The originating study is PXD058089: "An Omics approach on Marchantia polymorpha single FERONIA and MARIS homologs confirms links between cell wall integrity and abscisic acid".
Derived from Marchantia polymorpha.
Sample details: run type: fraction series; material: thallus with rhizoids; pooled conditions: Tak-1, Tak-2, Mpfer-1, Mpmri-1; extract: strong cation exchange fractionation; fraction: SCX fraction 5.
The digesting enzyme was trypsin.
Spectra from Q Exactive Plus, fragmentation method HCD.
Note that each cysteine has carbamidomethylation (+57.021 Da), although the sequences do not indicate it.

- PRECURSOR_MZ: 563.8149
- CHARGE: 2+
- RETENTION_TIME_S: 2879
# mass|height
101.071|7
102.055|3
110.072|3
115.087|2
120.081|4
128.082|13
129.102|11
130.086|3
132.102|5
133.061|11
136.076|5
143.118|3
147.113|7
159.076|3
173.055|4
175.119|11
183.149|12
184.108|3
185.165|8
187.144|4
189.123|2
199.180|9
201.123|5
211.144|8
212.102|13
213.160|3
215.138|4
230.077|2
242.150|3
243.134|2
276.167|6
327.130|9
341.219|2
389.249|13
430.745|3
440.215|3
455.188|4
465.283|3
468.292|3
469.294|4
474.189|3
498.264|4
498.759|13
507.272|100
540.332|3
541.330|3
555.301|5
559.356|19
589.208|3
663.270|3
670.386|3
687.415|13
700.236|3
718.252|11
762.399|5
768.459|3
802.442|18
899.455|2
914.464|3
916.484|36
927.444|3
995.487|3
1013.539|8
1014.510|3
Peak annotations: {"Q immonium": 101.071, "y1": 175.119, "a2": 183.149, "internal PN-CO": 184.108, "internal IT-CO": 187.144, "b2": 211.144, "internal PN": 212.102, "internal IT": 215.138, "internal ND": 230.077, "y2": 276.167, "internal PND": 327.130, "y3": 389.249, "b4": 440.215, "internal PNDQ": 455.188, "y9-H2O^2+": 498.264, "y9-NH3^2+": 498.759, "y9^2+": 507.272, "precursor-NH3^2+": 555.301, "y5": 559.356, "y6-NH3": 670.386, "y6": 687.415, "y7": 802.442, "y8-NH3": 899.455, "y8": 916.484, "y9": 1013.539}
Likeliest peptide: LPNDQGIITR
Posterior probability: 0.99
Not ruled out: nothing close
Chemical formula: C48H83N15O16
Theoretical neutral mass: 1125.6142 Da
Bond coverage: 8 of 9
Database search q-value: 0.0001
From protein: Glycosyltransferase (AXG93_900s1010, A0A176W4K2)